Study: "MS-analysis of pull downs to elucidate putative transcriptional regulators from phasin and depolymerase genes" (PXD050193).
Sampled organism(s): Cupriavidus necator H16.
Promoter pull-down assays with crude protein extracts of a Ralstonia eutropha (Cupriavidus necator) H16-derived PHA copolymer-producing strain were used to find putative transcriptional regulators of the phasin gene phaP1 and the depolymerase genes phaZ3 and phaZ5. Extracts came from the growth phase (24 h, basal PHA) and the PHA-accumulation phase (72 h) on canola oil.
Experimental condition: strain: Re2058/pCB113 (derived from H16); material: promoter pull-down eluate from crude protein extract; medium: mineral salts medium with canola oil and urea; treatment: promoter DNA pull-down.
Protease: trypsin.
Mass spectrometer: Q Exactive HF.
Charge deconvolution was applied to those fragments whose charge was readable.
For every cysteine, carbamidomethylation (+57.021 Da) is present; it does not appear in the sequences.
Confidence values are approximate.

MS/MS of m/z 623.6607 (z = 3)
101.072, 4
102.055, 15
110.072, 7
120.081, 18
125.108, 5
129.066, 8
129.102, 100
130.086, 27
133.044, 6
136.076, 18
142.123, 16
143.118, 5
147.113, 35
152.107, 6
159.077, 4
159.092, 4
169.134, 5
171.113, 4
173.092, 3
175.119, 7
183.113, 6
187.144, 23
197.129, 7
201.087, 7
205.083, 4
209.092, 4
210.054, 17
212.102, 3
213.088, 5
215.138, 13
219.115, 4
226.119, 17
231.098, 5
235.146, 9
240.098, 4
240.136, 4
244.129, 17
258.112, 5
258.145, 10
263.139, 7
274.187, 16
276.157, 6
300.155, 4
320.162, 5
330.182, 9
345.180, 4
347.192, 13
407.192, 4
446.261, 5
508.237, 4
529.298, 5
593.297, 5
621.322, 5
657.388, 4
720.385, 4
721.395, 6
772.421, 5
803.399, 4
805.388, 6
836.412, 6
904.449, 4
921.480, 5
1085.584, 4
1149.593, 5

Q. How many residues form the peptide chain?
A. The peptide has 16 residues.

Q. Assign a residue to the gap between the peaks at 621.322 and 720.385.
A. Difference 99.063, in line with valine (V) (residue mass 99.068).

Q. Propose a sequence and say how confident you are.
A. LTDKYVAEIDKM[Oxidation]VAEK (prob. 99%)

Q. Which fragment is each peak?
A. 102.06: imm E; 129.10: y1-H2O; 130.09: y1-NH3; 136.08: imm Y; 147.11: y1; 187.14: a2; 197.13: b2-H2O; 215.14: b2; 258.15: y2-H2O; 276.16: y2; 300.16: internal VAE; 347.19: y3; 407.19: internal DKY; 446.26: y4; 508.24: internal TDKY; 529.30: y5-CH4SO; 593.30: y5; 621.32: b5; 657.39: y6-CH4SO; 720.39: b6; 721.40: y6; 772.42: y7-CH4SO; 836.41: y7; 1085.58: y10-CH4SO; 1149.59: y10